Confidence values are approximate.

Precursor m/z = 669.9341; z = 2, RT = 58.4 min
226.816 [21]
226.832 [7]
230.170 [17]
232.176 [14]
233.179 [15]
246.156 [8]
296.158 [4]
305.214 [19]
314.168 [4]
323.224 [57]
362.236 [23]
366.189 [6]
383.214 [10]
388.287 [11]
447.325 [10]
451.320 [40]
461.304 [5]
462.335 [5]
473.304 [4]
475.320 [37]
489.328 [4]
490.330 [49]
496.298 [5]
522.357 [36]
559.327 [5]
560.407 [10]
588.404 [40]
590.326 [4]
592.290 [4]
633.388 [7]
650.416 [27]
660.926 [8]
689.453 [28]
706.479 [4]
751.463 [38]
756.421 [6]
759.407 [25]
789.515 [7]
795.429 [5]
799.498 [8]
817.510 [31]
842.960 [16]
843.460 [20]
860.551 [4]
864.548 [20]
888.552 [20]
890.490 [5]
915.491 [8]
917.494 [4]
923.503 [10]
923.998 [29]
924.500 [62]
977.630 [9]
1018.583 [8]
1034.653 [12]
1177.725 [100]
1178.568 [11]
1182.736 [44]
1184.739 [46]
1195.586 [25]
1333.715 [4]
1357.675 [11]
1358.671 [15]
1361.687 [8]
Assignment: (+304.21)-GLLTQAK(+304.21) (very strong, 99%)
Elemental formula: C48[13C]14H109N11[15N]4O16 | Theoretical neutral mass: 1337.8528 Da | Share of listed intensity explained: 36% | Cleavages seen: 6 of 6 | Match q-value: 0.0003 | Observed mass: 1337.854 Da | Order taken from the database: none
Fragment matches:
226.816 [21] (?)
226.832 [7] (?)
230.170 [17] (?)
232.176 [14] (?)
233.179 [15] (?)
246.156 [8] (?)
296.158 [4] (?)
305.214 [19] (tag ion)
314.168 [4] (?)
323.224 [57] (?)
362.236 [23] (b1)
366.189 [6] (?)
383.214 [10] (?)
388.287 [11] (?)
447.325 [10] (a2)
451.320 [40] (y1)
461.304 [5] (?)
462.335 [5] (?)
473.304 [4] (?)
475.320 [37] (b2)
489.328 [4] (?)
490.330 [49] (?)
496.298 [5] (?)
522.357 [36] (y2)
559.327 [5] (?)
560.407 [10] (a3)
588.404 [40] (b3)
590.326 [4] (?)
592.290 [4] (?)
633.388 [7] (y3-NH3)
650.416 [27] (y3)
660.926 [8] (precursor-H2O++)
689.453 [28] (b4)
706.479 [4] (?)
751.463 [38] (y4)
756.421 [6] (?)
759.407 [25] (?)
789.515 [7] (a5)
795.429 [5] (?)
799.498 [8] (b5-H2O)
817.510 [31] (b5)
842.960 [16] (?)
843.460 [20] (?)
860.551 [4] (a6)
864.548 [20] (y5)
888.552 [20] (b6)
890.490 [5] (?)
915.491 [8] (?)
917.494 [4] (?)
923.503 [10] (?)
923.998 [29] (?)
924.500 [62] (?)
977.630 [9] (y6)
1018.583 [8] (?)
1034.653 [12] (?)
1177.725 [100] (?)
1178.568 [11] (?)
1182.736 [44] (?)
1184.739 [46] (?)
1195.586 [25] (?)
1333.715 [4] (?)
1357.675 [11] (?)
1358.671 [15] (?)
1361.687 [8] (?)

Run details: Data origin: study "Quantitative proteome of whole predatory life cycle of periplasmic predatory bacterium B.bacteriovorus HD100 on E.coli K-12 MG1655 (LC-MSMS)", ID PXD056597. Sampled organism(s): Bdellovibrio bacteriovorus HD100. Sample conditions: strain: HD100 and K-12 MG1655; material: cell pellet; genotype: wild type; medium: Ca/HEPES buffer. Digestion enzyme: trypsin. Data were collected on Orbitrap Fusion Lumos.